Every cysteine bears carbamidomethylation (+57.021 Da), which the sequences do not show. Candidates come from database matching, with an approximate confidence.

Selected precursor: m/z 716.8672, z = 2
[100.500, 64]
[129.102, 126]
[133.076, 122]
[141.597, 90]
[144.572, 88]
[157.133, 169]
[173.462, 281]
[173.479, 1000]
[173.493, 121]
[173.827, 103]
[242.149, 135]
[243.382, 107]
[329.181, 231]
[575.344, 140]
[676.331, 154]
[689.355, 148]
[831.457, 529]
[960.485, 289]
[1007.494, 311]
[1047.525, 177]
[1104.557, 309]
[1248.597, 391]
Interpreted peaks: 575.34 y5, 831.46 y8 +GAQ, 960.49 y9 +E, 1047.53 y10 +S, 1104.56 y11 +G, 1248.60 y13 +GS, 242.15 b3 +AIG, 329.18 b4 +S, 129.10 y1-H2O, 157.13 a2
Rank 1: AIGSGSEGAQSELVK
Posterior probability: 99%
Runners-up: none
Elemental formula: C59H101N17O24 | Error: -0.5 ppm | Share of listed intensity explained: 49% | Bonds covered: 7 of 14 | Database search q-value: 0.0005 | Protein's organism: Schizosaccharomyces japonicus | Precursor neutral mass: 1431.720 Da | Order taken from the database: A1-I2, G8-Q10, S11-K15

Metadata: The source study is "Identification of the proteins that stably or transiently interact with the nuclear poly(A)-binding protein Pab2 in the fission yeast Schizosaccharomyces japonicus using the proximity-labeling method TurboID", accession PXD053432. Species sampled: Schizosaccharomyces japonicus. Sample conditions: material: vegetative cells; genotype: parental strain (untagged); treatment: no bait (parental control); extract: streptavidin enrichment of biotinylated proteins. Enzyme used for proteolysis: trypsin. Acquired on Orbitrap Fusion with HCD.